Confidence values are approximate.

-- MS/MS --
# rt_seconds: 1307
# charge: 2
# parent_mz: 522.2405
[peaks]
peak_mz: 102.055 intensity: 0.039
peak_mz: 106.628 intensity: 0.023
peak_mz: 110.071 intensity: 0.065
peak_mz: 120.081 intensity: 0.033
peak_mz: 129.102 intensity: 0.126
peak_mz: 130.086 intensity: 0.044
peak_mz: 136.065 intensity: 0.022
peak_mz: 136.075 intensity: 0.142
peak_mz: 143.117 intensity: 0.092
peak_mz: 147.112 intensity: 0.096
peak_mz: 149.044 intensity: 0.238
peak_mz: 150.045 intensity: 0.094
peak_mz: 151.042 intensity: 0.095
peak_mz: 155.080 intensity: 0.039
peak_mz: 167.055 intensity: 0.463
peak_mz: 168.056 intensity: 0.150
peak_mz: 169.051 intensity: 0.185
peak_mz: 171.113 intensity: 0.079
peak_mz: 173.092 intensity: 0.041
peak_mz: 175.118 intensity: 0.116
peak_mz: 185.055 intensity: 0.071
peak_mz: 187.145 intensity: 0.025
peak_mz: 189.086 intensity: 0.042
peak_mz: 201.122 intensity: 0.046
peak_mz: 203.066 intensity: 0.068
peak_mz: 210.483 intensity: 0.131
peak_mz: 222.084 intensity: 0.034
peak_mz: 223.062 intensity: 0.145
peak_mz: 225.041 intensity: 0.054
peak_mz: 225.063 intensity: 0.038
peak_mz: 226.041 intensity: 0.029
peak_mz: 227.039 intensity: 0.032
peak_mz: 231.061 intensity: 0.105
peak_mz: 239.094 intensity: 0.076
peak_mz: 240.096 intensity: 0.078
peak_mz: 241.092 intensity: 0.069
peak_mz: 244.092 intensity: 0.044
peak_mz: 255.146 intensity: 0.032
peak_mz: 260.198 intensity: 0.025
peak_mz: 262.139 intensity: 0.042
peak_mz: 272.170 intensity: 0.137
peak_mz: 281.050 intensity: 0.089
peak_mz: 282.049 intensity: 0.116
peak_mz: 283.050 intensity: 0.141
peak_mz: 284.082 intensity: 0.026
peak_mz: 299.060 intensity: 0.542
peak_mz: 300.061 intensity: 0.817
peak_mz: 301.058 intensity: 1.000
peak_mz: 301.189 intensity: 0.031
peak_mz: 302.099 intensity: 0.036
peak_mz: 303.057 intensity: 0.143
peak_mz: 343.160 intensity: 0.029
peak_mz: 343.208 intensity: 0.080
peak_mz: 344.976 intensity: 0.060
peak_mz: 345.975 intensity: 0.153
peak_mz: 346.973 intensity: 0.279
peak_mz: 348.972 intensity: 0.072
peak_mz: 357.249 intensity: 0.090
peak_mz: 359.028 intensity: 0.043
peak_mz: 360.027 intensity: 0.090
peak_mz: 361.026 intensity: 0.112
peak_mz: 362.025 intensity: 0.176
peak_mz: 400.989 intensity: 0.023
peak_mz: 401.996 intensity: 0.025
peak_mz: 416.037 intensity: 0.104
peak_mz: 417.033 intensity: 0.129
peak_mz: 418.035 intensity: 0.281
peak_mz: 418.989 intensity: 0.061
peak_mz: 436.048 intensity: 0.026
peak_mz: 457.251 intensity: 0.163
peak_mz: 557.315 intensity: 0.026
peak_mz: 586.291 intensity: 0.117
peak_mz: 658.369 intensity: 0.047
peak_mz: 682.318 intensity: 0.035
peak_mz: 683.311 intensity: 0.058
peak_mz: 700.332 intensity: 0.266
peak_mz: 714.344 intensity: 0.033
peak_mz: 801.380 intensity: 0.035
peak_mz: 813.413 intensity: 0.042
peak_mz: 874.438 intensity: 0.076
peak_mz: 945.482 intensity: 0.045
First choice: DDLNENAPR
Match confidence: 90%
Could also be: none in contention
Elemental formula: C41H66N14O18 | Calculated mass: 1042.4680 Da | Precursor error: -1.4 ppm | Share of listed intensity explained: 14% | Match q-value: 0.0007 | Order not shown by the fragments: none
Interpreted peaks: imm E at 102.06, y1 at 175.12, a2 at 203.07, b2 at 231.06, y2-NH3 at 255.15, y2 at 272.17, y3 at 343.21, y4 at 457.25, y5 at 586.29, y6-H2O at 682.32, y6-NH3 at 683.31, y6 at 700.33, y7 at 813.41

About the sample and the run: Proteolysis was carried out with trypsin. The experiment used Q Exactive HF-X as its mass spectrometer.